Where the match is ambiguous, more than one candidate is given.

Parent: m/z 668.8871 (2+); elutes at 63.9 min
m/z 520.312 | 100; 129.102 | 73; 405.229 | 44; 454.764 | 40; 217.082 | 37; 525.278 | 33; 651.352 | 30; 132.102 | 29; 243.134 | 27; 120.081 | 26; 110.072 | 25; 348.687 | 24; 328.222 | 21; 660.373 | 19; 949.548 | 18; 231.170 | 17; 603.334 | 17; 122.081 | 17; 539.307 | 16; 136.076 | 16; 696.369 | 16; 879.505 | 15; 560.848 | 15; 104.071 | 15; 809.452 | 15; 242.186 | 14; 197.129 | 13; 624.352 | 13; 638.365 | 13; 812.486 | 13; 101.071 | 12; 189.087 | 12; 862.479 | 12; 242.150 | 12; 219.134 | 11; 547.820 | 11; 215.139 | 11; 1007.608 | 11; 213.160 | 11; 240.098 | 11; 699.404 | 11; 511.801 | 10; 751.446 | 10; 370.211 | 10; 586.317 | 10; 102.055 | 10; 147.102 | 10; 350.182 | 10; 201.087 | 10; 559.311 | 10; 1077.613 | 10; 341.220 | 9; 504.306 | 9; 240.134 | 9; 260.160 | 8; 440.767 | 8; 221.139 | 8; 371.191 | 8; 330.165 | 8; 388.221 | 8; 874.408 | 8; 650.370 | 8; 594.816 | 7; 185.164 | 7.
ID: SELKQLIHQQL
Confidence in the match: 0.90
Other contenders: none found
Modifications: none
Precursor error: +6.4 ppm
Share of listed intensity explained: 40%
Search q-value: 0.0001
From protein: Centrosomal protein of 76 kDa (CEP76, Q8TAP6)
Protein's organism: Homo sapiens
Stretches of unproven order: S1-E2
Identified fragments: 101.07 = Imm-Q, 102.06 = Imm-E, 110.07 = Imm-H, 132.10 = y1, 189.09 = a2, 217.08 = b2, 242.15 = y2-18, 243.13 = y2-17, 260.16 = y2, 330.17 = b3, 370.21 = y3-18, 371.19 = y3-17, 388.22 = y3, 504.31 = y8^2, 525.28 = y4, 539.31 = b9^2, 560.85 = y9^2, 586.32 = b5, 594.82 = b10-17^2, 603.33 = b10^2, 638.37 = y5, 660.37 = precursor-17^2, 699.40 = b6, 751.45 = y6, 812.49 = b7, 862.48 = y7-17, 879.51 = y7, 949.55 = b8, 1007.61 = y8, 1077.61 = b9

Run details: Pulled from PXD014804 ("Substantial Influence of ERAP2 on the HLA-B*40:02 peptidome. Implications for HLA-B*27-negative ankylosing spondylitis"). Derived from Homo sapiens. Experimental condition: strain: HMy2.C1R transfected with HLA-B*40:02; material: B lymphoblastoid cells; extract: HLA class I-bound peptides (W6/32 immunoaffinity, acid elution). The peptides went into the measurement without being digested by a protease. Instrument and fragmentation method: Q Exactive, HCD.